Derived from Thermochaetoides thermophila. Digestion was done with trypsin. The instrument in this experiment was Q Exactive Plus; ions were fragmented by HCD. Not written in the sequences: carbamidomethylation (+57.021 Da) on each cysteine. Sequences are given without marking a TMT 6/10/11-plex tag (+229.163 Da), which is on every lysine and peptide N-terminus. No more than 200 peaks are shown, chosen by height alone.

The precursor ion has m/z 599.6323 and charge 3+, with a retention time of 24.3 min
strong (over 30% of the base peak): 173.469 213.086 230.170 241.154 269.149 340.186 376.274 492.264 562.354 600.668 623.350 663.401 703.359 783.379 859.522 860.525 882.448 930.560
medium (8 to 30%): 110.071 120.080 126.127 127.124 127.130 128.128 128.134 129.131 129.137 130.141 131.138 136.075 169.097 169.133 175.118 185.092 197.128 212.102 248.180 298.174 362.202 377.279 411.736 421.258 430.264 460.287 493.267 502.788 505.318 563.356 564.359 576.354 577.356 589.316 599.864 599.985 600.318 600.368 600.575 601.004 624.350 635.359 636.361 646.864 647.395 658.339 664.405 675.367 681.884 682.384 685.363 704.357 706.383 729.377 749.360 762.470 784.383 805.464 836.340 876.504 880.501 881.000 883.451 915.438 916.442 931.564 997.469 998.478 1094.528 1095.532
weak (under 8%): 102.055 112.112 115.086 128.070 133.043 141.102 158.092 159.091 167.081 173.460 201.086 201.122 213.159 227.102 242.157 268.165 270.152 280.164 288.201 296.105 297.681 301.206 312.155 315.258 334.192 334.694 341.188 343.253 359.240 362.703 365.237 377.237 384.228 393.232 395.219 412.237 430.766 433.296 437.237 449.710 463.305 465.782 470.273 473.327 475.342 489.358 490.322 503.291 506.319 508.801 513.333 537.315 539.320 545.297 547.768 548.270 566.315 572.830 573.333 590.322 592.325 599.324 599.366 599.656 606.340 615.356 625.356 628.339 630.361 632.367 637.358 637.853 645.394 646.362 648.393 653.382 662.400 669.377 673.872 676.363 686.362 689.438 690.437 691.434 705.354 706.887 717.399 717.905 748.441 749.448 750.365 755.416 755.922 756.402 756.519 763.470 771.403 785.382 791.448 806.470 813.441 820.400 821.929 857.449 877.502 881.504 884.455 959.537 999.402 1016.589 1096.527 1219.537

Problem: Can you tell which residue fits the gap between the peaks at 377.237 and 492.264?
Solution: The separation is 115.027, consistent with aspartate (D) at residue mass 115.027.

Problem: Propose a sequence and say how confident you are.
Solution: {"FDPNPDVCYTALR": "secure, 99%"}

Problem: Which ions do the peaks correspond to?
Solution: 492.26: b2 | 703.36: b4 | 783.38: y6 | 230.17: cleaved tag | 623.35: y5 | 882.45: y7 | 704.36: b4 M+1 | 784.38: y6 M+1 | 175.12: y1 | 127.12: tag reporter | 128.13: tag reporter | 127.13: tag reporter | 129.13: tag reporter | 126.13: tag reporter | 1094.53: y9 | 120.08: imm F | 130.14: tag reporter | 129.14: tag reporter | 997.47: y8 | 883.45: y7 M+1 | 915.44: b6 | 128.13: tag reporter | 131.14: tag reporter | 493.27: b2 M+1 | 589.32: b3 | 136.08: imm Y | 675.37: a4 | 460.29: y4 | 916.44: b6 M+1 | 998.48: y8 M+1 | 624.35: y5 M+1 | 1095.53: y9 M+1 | 884.46: y7 M+2 | 133.04: imm C(cam) | 359.24: y3 | 377.24: b1 | 785.38: y6 M+2 | 548.27: y9^2 M+1 | 547.77: y9^2 | 590.32: b3 M+1 | 312.16: internal-PDV | 158.09: y1-17 | 1096.53: y9 M+2 | 288.20: y2 | 625.36: y5 M+2
Likely interfering peptide: YLELGATAGM[Oxidation]GEALR, charge 3, m/z 599.65; its peaks: 506.32: b2 | 635.36: b3 | 748.44: b4 | 749.36: y7 | 805.46: b5 | 820.40: y8 | 876.50: b6